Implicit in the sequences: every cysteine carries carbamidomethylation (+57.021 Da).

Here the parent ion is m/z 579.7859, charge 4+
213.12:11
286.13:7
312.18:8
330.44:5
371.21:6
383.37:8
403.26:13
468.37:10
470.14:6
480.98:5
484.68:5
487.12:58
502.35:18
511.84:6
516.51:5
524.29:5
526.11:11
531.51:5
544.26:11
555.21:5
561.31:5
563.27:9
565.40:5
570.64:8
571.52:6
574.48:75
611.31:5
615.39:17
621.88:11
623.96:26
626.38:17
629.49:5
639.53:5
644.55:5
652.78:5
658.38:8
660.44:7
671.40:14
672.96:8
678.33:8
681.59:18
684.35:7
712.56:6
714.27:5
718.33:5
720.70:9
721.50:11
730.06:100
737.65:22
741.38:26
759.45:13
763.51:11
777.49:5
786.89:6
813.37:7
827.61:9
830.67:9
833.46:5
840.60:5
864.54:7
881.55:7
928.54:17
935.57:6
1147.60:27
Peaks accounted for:
mz,ion
626.38,y(6)
763.51,y(7)
864.54,y(8)
935.57,y(9)
468.37,y(9)++
526.11,y(10)++
1147.60,y(11)
574.48,y(11)++
623.96,y(12)++
681.59,y(13)++
730.06,y(14)++
487.12,y(14)+++
658.38,b(7)
759.45,b(8)
777.49,b(16)++
741.38,b(8)-H2O
Potential peptides:
  SGEVDGLTVPDVPDATHGVGHTR (prob. 99%)
PTMs: none
Elemental formula: C97H154N30O36
Monoisotopic mass: 2315.1142 Da
Matched intensity: 52%
Neutral mass: 2315.114 Da
Order not fixed by the main ion series: S1-L7, G18-R23

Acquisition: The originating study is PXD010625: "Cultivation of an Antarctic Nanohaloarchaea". Experimental condition: run type: fraction series; organism: Candidatus Nanohaloarchaeum antarcticus with Halorubrum lacusprofundi (enrichment co-culture); material: cells (whole cell protein extract); extract: SDS-PAGE gel slice, in-gel trypsin digest; fraction: gel slice 52-95 kDa. The proteins were cleaved with trypsin. Instrument for these spectra: Orbitrap Fusion Lumos. Fragments were measured at unit resolution, so match them within 0.5 m/z.